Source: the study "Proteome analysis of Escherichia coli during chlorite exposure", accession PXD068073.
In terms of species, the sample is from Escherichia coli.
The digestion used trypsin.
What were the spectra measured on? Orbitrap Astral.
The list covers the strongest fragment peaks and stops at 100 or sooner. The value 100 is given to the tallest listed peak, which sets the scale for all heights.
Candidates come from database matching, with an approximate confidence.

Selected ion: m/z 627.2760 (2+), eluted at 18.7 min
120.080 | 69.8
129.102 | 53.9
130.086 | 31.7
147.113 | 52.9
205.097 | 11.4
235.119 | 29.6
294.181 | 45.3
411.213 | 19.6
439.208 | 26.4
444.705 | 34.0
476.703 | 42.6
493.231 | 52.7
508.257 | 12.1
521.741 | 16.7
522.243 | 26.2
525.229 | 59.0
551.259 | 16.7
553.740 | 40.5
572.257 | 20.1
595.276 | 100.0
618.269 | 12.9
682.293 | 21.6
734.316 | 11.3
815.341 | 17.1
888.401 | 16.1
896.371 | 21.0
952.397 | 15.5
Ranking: {"FGPHQDM[Oxidation]MFK": "medium, 65%", "FGPHQDMM[Oxidation]FK": "very low, 35%"}
Source protein: Periplasmic chaperone Spy (spy, Q8XDZ4)
Residues: 44-53
Precursor neutral mass: 1252.537 Da
Marked peaks for the leading candidate: 120.080 = F immonium | 129.102 = y1-H2O | 130.086 = y1-NH3 | 147.113 = y1 | 205.097 = b2 | 235.119 = int PH | 294.181 = y2 | 411.213 = a4 | 439.208 = b4 | 444.705 = y7-CH4SO++ | 476.703 = y7++ | 493.231 = y8-CH4SO++ | 508.257 = y4-CH4SO | 521.741 = y9-CH4SO++ | 525.229 = y8++ | 553.740 = y9++ | 572.257 = y4 | 595.276 = prec-CH4SO++ | 618.269 = prec-H2O++ | 682.293 = b6 | 815.341 = y6 | 888.401 = y7-CH4SO | 896.371 = b8-CH4SO | 952.397 = y7